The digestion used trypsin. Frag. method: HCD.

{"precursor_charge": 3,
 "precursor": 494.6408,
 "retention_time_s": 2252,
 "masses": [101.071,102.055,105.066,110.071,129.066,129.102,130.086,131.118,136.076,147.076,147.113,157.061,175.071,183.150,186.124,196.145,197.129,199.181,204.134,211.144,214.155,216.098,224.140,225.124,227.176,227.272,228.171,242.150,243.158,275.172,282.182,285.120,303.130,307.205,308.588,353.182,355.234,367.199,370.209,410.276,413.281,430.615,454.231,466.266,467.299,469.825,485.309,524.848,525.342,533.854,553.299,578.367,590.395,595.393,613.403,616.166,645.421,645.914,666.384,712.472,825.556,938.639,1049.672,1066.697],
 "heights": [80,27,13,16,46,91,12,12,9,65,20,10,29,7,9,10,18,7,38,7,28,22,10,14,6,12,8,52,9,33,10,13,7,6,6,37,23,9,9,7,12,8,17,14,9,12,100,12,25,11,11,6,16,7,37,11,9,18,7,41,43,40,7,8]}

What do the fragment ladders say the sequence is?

The precursor ion at m/z 494.6408 carries charge 3+, so its neutral mass is 1480.901 Da.

y ladder as read from the C-terminus, with water plus a proton (19.018) as the base:
y1 147.113: +128.095 = K
y2 204.134: +57.021 = G
y3 275.172: +71.038 = A
y5 485.309: +210.137 = a gap, perhaps L/I + P
y6 613.403: +128.094 = K
y7 712.472: +99.069 = V
y8 825.556: +113.084 = L/I
y9 938.639: +113.083 = L/I
y10 1066.697: +128.058 = Q
Step from the last y ion to MH+: 415.21 = unidentified residues

b ions in order from the N-terminus, measured from a proton (1.007):
b2 175.071: +174.064 = a gap, perhaps A + C, or S + S
b3 303.130: +128.059 = Q

b 303.130 plus y 1066.697 differs from the neutral mass plus two protons by 113.09 = L/I

That gives [174.064 Da]QLQLLVK[210.137 Da]AGK; these steps do not settle the rest. Mass does not tell L from I, so L stands for either.

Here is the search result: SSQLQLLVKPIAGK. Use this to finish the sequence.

174.064: SS, 174.064 by calculation
210.137: PI, 210.137 by calculation
The peptide's calculated mass is 1480.898 Da.

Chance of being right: 99%
Ion assignments: Imm-Q at 101.071, AG internal at 129.066, y1-18 at 129.102, y1-17 at 130.086, a2 at 147.076, y1 at 147.113, b2-18 at 157.061, b2 at 175.071, PI-28 internal at 183.150, y2-18 at 186.124, LL-28 internal at 199.181, y2 at 204.134, PI internal at 211.144, QL-28 internal at 214.155, SQ internal at 216.098, LL internal at 227.176, VK internal at 228.171, QL internal at 242.150, y5^2+ at 243.158, y3 at 275.172, PIA internal at 282.182, b3-18 at 285.120, b3 at 303.130, y6^2+ at 307.205, LQL internal at 355.234, QLQ internal at 370.209, KPIA internal at 410.276, y8^2+ at 413.281, y9^2+ at 469.825, y5 at 485.309, y10-17^2+ at 525.342, y10^2+ at 533.854, y11^2+ at 590.395, y6 at 613.403, y12-17^2+ at 645.914, y7 at 712.472, y8 at 825.556, y9 at 938.639, y10-17 at 1049.672, y10 at 1066.697